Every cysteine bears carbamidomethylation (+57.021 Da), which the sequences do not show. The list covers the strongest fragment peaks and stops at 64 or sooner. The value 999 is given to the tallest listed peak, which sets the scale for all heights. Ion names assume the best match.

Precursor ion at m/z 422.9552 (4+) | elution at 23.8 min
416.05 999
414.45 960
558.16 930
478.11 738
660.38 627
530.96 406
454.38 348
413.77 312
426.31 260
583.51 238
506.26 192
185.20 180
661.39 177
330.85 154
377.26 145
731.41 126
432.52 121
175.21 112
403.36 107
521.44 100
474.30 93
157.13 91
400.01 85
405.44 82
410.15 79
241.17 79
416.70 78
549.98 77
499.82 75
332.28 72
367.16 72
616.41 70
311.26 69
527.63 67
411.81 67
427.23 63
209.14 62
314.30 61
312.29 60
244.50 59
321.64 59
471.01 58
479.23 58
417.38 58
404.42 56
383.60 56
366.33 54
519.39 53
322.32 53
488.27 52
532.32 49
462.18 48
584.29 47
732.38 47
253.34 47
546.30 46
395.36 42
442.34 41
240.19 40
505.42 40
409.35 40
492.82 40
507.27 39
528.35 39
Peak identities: 175.21 [y1], 377.26 [y3], 506.26 [y4], 731.41 [y6], 492.82 [y8++], 549.98 [y9++], 416.05 [y10+++], 454.38 [y11+++], 478.11 [y12+++], 157.13 [y1-H2O], 488.27 [y4-H2O], 240.19 [b2-H2O], 426.31 [b4-H2O], 583.51 [b10-H2O++], 507.27 [y4 isotope], 732.38 [y6 isotope]
Sequence: QEADFNRPPKESDR
Confidence in the match: 0.99
Modifications: none; Formula: C70H109N23O26; Calculated monoisotopic mass: 1687.7914 Da; Mass error: +0.2 ppm; Bonds covered: 9 of 13; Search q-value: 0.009; Observed mass: 1687.792 Da; Order not shown by the fragments: Q1-E2, R7-P8, P9-K10, S12-D13

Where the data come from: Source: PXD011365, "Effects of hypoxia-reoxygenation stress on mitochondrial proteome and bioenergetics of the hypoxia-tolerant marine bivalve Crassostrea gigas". The biological material was derived from Magallana gigas. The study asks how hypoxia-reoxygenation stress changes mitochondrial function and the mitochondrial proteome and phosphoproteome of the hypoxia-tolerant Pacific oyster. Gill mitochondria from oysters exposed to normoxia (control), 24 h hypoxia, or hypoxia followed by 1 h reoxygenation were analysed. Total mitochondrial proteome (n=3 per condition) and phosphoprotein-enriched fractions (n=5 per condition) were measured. Sample conditions: material: gill mitochondria; extract: phosphoprotein-enriched mitochondrial proteins. Protease used: trypsin. MS/MS fragmentation: CID. Fragment m/z values are accurate only to about 0.5.